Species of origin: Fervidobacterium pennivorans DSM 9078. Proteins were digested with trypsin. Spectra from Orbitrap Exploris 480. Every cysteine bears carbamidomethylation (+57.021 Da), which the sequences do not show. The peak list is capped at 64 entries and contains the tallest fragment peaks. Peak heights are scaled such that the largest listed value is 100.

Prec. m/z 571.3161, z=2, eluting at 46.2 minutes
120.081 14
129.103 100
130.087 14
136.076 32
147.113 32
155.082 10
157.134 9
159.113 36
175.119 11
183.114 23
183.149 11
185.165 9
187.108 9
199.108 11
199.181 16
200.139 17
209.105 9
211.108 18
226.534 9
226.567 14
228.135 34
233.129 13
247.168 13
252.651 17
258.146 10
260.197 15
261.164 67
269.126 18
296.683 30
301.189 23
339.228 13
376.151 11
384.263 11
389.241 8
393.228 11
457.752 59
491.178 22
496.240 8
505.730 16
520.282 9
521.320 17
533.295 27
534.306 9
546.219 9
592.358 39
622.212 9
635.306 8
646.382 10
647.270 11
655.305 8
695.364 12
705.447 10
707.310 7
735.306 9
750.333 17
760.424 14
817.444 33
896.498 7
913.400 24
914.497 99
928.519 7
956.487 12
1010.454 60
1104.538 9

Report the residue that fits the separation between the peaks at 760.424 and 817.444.
Gap 57.020: glycine (G), residue mass 57.021.

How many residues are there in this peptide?
11 residues long.

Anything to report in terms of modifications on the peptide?
No, none.

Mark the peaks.
- y1, 147.113
- y2, 260.197
- y3, 389.241
- y5, 533.295
- y6, 646.382
- y7, 760.424
- y8, 817.444
- y9, 914.497
- y9^2, 457.752
- b2, 228.135
- y1-H2O, 129.103
- y1-NH3, 130.087
- y5-H2O^2, 258.146
- b2-NH3, 211.108
- a2, 200.139
- int NPG, 269.126

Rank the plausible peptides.
INPGNIGSELK (very high)
Probable second peptide in the scan: KAIAHAIPYDDMLEK [z=3] - b4 384.263, y4 520.282, b5 521.320, b6 592.358, y5 635.306, b7 705.447, y6 750.333, y7 913.400, y8 1010.454